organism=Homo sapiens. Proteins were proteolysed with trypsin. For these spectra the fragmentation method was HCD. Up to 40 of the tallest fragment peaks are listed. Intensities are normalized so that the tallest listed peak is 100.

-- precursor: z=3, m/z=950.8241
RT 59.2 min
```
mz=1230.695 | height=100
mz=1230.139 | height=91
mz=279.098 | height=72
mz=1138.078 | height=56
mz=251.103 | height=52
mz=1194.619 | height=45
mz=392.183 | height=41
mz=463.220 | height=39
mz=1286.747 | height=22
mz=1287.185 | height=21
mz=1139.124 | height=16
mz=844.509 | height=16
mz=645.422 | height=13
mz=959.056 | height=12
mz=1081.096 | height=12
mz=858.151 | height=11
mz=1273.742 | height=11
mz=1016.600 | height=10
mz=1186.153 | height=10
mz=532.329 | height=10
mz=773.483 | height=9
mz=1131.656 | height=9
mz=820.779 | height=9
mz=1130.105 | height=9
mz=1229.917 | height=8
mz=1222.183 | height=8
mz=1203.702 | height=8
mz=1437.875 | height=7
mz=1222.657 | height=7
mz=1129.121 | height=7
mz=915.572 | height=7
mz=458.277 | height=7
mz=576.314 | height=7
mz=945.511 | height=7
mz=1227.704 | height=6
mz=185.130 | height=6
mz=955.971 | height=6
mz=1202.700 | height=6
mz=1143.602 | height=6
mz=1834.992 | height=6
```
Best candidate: DYIALNEDLRSWTAADTAAQITQRK
P(correct): 0.90
Competing matches: -
Modified residues: none | Chemical formula: C123H196N36O42 | Precursor mass error: +6.9 ppm | Explained intensity: 53% | Bonds covered: 6 of 24 | Neutral mass: 2849.450 Da | Order not fixed by the main ion series: D1-Y2, N6-T17, A19-K25
Fragment matches: 185.13 is internal IA, 251.10 is a2, 279.10 is b2, 392.18 is b3, 458.28 is y8++, 463.22 is b4, 844.51 is y7, 1138.08 is y20++, 1194.62 is y21++, 1230.14 is y22++